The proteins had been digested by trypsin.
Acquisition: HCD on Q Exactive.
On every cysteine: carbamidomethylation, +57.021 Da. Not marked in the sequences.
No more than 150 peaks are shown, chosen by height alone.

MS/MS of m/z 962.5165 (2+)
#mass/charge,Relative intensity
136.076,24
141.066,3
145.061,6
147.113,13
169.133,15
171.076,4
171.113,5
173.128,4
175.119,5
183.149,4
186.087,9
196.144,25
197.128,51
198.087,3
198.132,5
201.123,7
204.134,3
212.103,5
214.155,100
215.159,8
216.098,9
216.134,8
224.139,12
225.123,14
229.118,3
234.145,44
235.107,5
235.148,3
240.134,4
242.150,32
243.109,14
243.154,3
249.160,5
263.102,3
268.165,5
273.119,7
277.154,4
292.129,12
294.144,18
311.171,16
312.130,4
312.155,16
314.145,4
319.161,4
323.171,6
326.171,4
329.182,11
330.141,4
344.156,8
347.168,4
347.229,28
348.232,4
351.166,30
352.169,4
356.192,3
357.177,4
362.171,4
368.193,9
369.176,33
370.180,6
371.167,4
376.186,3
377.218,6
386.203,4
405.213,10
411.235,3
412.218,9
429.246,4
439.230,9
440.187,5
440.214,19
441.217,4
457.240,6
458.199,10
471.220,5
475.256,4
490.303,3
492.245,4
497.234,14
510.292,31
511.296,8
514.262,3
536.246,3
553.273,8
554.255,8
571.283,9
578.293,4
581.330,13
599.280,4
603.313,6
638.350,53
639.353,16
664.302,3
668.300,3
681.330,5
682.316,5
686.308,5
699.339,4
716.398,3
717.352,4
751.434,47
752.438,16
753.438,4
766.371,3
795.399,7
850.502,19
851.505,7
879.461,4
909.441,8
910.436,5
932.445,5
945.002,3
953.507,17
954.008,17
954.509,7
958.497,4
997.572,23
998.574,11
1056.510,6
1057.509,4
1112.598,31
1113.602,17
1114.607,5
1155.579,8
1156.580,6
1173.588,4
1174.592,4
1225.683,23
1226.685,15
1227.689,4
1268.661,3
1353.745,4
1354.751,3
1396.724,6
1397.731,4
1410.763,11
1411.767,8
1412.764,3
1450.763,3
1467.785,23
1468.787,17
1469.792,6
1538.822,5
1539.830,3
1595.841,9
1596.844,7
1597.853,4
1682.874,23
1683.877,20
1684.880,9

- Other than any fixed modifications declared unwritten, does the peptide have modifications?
  No modification to report.

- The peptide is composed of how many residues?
  The peptide has 19 residues.

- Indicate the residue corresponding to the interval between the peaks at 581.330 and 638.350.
  With a residue mass of 57.021, glycine (G) matches the gap of 57.020.

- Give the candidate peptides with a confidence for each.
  {"QISGAGGQLDFVLGAYLSK": "99%"}

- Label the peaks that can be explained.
  a2 at 214.155; y6 at 638.350; y7 at 751.434; y2 at 234.145; b4-NH3 at 369.176; b2 at 242.150; y4 at 510.292; y10 at 1112.598; y3 at 347.229; imm Y at 136.076; y14 at 1467.785; y17 at 1682.874; y9 at 997.572; y11 at 1225.683; y17 isotope at 1683.877; y8 at 850.502; b5-NH3 at 440.214; y10 isotope at 1113.602; parent-H2O^2 isotope at 954.008; parent-H2O^2 at 953.507; y14 isotope at 1468.787; y7 isotope at 752.438; y6 isotope at 639.353; b3-H2O at 311.171; b3-NH3 at 312.155; y11 isotope at 1226.685; b2-NH3 at 225.123; int. GGQ at 243.109; b6-NH3 at 497.234; y1 at 147.113; y5 at 581.330; b2-H2O at 224.139; int. GAY at 292.129; y9 isotope at 998.574; b3 at 329.182; y13 at 1410.763; int. LGAY at 405.213; b4-H2O at 368.193; y17 2nd isotope at 1684.880; b5-H2O at 439.230; int. SGA at 216.098; y16 at 1595.841; b7 at 571.283; int. GQ at 186.087; b10-H2O at 909.441; y2-H2O at 216.134; y13 isotope at 1411.767; a2 isotope at 215.159; b12-H2O at 1155.579; b7-NH3 at 554.255; y4 isotope at 511.296; b7-H2O at 553.273; y16 isotope at 1596.844; y8 isotope at 851.505; int. IS at 201.123; parent-H2O^2 2nd isotope at 954.509; int. SGAG at 273.119; b9-NH3 at 795.399; b15-H2O at 1396.724; y14 2nd isotope at 1469.792; b12-H2O isotope at 1156.580; b5 at 457.240; b11-H2O at 1056.510; int. SG at 145.061; b4-NH3 isotope at 370.180; b10-H2O isotope at 910.436; y15 at 1538.822; b8-H2O at 681.330; b8-NH3 at 682.316; y10 2nd isotope at 1114.607; int. LG at 171.113; int. AY at 235.107; int. YL-CO at 249.160; y12 at 1353.745; int. LDFV at 475.256; y11 2nd isotope at 1227.689; b11-H2O isotope at 1057.509; b12 at 1173.588; a5 at 429.246; b4 at 386.203; b8 at 699.339; int. QLD at 357.177; int. YL at 277.154; y3 isotope at 348.232; int. IS-CO at 173.128; b15-H2O isotope at 1397.731; int. AGGQ at 314.145; b5-NH3 isotope at 441.217; y7 2nd isotope at 753.438; y16 2nd isotope at 1597.853; b12 isotope at 1174.592; int. DFV at 362.171; int. LD at 229.118; y2 isotope at 235.148; int. GGQL at 356.192; int. DF at 263.102; y12 isotope at 1354.751; int. SGA-H2O at 198.087; y14-NH3 at 1450.763; int. LDF at 376.186; b13-H2O at 1268.661; y15 isotope at 1539.830; b2 isotope at 243.154; b6 at 514.262; y13 2nd isotope at 1412.764

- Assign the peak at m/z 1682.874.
  m/z 1682.874 = y17; the last 17 residues (SGAGGQLDFVLGAYLSK), charge 1+.

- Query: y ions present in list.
  y1, y2, y3, y4, y5, y6, y7, y8, y9, y10, y11, y12, y13, y14, y15, y16 and y17.